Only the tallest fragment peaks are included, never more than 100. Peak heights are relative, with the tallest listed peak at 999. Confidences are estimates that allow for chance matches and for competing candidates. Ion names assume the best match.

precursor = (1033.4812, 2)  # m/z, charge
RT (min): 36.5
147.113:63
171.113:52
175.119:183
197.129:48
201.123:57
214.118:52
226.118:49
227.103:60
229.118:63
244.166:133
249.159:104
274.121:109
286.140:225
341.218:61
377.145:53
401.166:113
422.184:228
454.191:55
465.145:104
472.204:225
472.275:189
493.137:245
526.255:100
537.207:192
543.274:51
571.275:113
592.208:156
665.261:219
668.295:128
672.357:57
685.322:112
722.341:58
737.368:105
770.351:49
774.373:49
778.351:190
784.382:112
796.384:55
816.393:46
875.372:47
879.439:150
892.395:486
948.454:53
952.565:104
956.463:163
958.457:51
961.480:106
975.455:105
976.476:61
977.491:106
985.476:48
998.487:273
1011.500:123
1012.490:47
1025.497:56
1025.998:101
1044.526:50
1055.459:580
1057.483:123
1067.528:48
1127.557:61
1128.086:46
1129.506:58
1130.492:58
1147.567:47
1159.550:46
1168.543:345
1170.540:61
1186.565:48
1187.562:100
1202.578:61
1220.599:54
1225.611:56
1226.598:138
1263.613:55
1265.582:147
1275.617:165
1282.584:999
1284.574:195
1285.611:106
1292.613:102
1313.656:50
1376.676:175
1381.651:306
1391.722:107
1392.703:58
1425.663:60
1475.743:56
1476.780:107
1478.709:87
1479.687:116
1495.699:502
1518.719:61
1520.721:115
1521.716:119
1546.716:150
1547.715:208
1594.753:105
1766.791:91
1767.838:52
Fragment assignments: 175.119 is y1 +R, 422.184 is y3 +SC[Carbamidomethyl], 537.207 is y4 +D, 665.261 is y5 +Q, 778.351 is y6 +L, 892.395 is y7 +N, 1055.459 is y8 +Y, 1168.543 is y9 +L, 1282.584 is y10 +N, 1381.651 is y11 +V, 1495.699 is y12 +N, 1594.753 is y13 +V, 1766.791 is y15 +GD, 472.204 is b5, 571.275 is b6 +V, 685.322 is b7 +N, 784.382 is b8 +V, 1011.500 is b10 +NL, 875.372 is y7-NH3, 454.191 is b5-H2O, 668.295 is b7-NH3, 543.274 is a6, 171.113 is internal LG, 201.123 is internal DL-CO, 214.118 is internal VN, 229.118 is internal DL, 286.140 is internal DLG, 401.166 is internal DLGD
Best match: ADLGDVNVNLYNLQDSC[Carbamidomethyl]R (prob. 0.99)
Molecular formula: C85H136N26O32S | Matched intensity: 47% | Organism: Homo sapiens | Stretches of unproven order: A1-L3, G4-D5, S16-C17

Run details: The sample under study is from Homo sapiens. Which fragmentation method? HCD.